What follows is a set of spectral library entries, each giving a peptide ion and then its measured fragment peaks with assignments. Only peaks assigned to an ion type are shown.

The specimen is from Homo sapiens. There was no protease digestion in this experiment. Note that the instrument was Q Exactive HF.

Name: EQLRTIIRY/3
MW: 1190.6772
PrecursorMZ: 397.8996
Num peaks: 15
84.045 31 imm. E-H2O
86.097 73 imm. L/I
102.055 10 a1
112.087 7 imm. R-NH3
136.075 100 imm. Y
182.081 24 y1
240.098 11 b2-H2O
338.181 6 y2
411.252 18 y6^2+
451.266 34 y3
467.794 18 y7^2+
509.284 8 b4-H2O
523.312 6 y8-NH3^2+
610.330 7 b5-H2O
665.400 6 y5
Estimated confidence: 99%